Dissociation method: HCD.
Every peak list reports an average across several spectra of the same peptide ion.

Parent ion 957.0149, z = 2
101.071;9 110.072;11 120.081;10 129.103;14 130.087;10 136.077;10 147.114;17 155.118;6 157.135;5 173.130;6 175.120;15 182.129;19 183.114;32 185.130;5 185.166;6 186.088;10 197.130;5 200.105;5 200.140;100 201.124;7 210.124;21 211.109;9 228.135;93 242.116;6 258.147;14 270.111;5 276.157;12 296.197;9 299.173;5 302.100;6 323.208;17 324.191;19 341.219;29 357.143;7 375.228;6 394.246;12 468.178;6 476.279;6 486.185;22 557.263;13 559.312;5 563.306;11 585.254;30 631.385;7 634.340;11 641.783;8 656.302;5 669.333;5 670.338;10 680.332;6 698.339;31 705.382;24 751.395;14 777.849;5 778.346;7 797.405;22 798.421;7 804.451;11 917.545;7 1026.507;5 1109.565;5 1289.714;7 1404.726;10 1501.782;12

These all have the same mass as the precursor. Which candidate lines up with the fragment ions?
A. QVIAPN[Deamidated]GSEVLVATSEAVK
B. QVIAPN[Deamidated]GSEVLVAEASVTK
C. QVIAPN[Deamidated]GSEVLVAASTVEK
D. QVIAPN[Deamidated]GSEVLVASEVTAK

C, sequence QVIAPN[Deamidated]GSEVLVAASTVEK.

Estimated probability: 99%
Annotation: [(147.114, "y1"), (276.157, "y2"), (375.228, "y3"), (476.279, "y4"), (563.306, "y5"), (634.340, "y6"), (705.382, "y7"), (804.451, "y8"), (917.545, "y9"), (1289.714, "y13"), (1404.726, "y14"), (1501.782, "y15"), (751.395, "y15^2"), (228.135, "b2"), (341.219, "b3"), (129.103, "y1-18"), (130.087, "y1-17"), (258.147, "y2-18"), (210.124, "b2-18"), (211.109, "b2-17"), (323.208, "b3-18"), (324.191, "b3-17"), (394.246, "b4-18"), (101.071, "a1"), (200.140, "a2"), (157.135, "internal IA-28"), (173.130, "internal TV-28"), (183.114, "internal TV-18"), (185.130, "internal IA"), (201.124, "internal TV"), (270.111, "internal PN[Deamidated]G"), (357.143, "internal PN[Deamidated]GS"), (486.185, "internal PN[Deamidated]GSE"), (585.254, "internal PN[Deamidated]GSEV")]